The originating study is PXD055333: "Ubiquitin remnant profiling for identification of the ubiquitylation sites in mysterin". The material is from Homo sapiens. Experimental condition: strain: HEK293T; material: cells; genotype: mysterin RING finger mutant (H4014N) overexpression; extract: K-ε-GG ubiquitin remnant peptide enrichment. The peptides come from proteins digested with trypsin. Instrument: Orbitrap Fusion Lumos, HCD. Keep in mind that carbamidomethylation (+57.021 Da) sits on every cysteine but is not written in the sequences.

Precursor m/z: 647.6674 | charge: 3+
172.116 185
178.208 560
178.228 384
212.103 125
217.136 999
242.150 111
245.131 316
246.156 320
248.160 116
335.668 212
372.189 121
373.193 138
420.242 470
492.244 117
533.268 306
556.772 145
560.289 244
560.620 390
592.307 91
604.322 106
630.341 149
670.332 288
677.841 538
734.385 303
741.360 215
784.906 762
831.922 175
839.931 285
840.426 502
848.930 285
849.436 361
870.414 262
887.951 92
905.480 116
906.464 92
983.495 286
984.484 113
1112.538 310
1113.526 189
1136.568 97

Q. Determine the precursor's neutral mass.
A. By the relation M = (m/z − 1.00728) × 3, M is 1939.980 Da.

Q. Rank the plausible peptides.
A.
  MLQTLK[+114.0429]ELEAHSAEAR [99%]

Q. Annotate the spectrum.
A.
217.136 → a2
784.906 → y13++
677.841 → y11++
840.426 → y14-NH3++
849.436 → y14++ isotope
246.156 → y2
245.131 → b2
1112.538 → y10
533.268 → y5
734.385 → y12++
670.332 → y6
983.495 → y9
839.931 → y14-H2O++
848.930 → y14++
870.414 → y8
741.360 → y7
335.668 → y6++
556.772 → y10++
373.193 → b3
372.189 → internal-K[+114.0429]E
492.244 → y9++
905.480 → y15++
242.150 → internal-LQ
592.307 → b9-NH3++

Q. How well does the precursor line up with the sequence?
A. Taking 647.6668 as the calculated m/z, the error equals +0.9 ppm.

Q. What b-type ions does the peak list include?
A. b2 and b3.

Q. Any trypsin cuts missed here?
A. None were missed.

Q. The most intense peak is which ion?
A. Peak m/z 217.136 -> a2: the first 2 residues (ML), charge 1+, minus CO.